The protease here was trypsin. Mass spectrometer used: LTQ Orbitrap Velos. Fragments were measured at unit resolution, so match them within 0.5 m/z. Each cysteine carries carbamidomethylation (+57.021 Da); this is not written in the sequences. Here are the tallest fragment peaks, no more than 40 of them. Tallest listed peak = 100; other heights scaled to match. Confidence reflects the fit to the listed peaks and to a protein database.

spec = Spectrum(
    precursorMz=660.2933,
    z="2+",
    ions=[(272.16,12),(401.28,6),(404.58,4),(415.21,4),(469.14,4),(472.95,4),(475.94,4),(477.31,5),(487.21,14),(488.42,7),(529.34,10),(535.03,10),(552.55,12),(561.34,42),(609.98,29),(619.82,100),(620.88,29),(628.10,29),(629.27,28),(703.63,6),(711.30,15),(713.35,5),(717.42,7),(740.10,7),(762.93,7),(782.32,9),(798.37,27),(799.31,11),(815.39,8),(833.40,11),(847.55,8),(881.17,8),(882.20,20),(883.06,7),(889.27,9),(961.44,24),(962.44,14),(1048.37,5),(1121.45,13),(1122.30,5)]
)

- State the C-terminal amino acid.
  It is arginine (R).

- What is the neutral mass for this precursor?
  1318.572 Da, from (m/z − 1.00728) × 2.

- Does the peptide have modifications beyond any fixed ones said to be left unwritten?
  No, none.

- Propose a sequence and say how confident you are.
  TPCYSSHSQPR
ID confidence: 99%
Also possible: n/a

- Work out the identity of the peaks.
  m/z 561.34: y9(2+)
m/z 609.98: y10(2+)
m/z 798.37: y7
m/z 961.44: y8
m/z 711.30: y6
m/z 962.44: y8+i
m/z 487.21: y4
m/z 1121.45: y9
m/z 272.16: y2
m/z 833.40: b7
m/z 799.31: y7+i
m/z 815.39: b7-H2O
m/z 1048.37: b9
m/z 1122.30: y9+i
m/z 469.14: y4-H2O